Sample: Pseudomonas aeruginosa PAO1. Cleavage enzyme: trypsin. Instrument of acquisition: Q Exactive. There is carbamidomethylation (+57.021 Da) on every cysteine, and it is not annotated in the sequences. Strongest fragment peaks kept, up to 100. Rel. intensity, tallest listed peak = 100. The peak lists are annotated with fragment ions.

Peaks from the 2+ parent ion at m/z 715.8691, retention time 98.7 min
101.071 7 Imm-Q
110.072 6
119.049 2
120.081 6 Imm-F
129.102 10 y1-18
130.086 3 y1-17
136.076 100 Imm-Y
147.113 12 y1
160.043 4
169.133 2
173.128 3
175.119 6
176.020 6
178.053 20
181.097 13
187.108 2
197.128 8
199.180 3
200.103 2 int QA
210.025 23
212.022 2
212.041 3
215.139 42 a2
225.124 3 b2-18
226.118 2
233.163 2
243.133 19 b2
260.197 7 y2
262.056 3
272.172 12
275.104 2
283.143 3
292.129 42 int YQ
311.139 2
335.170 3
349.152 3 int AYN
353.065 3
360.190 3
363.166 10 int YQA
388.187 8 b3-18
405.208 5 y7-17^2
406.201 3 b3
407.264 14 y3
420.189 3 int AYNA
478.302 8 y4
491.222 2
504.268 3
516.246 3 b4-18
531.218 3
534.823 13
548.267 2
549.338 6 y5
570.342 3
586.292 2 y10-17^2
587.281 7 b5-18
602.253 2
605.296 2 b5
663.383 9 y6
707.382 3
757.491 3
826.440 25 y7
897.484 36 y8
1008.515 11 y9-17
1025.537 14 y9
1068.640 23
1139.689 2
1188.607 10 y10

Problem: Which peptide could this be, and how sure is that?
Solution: {"ELYQAYNAAFIK": "confident, 99%"}

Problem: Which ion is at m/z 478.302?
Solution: At m/z 478.302 the ion is y4, which denotes the last 4 residues (AFIK), charge 1+.

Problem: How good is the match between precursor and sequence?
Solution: The calculated value is m/z 715.8694, and the resulting error is -0.4 ppm.

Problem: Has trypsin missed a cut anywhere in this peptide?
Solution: None were missed.